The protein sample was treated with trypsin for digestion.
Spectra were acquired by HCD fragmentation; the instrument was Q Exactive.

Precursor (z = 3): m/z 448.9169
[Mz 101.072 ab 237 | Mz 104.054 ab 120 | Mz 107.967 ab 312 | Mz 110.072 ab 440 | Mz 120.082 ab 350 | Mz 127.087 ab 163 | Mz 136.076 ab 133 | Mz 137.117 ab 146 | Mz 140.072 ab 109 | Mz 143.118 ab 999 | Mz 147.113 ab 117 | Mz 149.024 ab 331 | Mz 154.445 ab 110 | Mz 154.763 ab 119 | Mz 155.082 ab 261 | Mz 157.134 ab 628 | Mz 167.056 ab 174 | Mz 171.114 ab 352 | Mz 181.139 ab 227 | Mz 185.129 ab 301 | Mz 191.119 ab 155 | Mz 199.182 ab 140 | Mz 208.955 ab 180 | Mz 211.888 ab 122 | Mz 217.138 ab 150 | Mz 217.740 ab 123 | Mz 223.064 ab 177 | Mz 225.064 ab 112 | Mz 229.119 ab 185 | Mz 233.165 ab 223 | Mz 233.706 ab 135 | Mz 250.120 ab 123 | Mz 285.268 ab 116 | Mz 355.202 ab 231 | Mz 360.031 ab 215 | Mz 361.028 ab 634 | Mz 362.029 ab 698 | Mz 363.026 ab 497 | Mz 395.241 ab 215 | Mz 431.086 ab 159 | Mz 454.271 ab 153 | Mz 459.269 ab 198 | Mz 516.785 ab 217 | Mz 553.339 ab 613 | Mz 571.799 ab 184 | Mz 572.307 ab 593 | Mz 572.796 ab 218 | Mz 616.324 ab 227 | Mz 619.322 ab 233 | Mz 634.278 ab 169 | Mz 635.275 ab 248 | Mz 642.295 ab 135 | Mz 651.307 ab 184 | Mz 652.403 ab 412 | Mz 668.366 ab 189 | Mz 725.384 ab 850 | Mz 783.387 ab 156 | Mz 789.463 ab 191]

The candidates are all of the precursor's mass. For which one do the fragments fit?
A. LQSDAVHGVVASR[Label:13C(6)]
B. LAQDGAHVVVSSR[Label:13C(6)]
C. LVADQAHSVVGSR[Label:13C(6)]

LAQDGAHVVVSSR[Label:13C(6)], candidate B. b and y ion matches: 2 for A, 11 for B and 2 for C.

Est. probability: 99%
Interpreted peaks: 157.13 a2, 553.34 y5, 572.31 y11-NH3²⁺, 110.07 Imm-H, 652.40 y6, 185.13 b2, 101.07 Imm-Q, 355.20 y3, 616.32 y12²⁺, 181.14 y1, 516.79 y10²⁺, 395.24 y7²⁺, 459.27 y9²⁺, 789.46 y7, 571.80 y11-H2O²⁺, 454.27 y4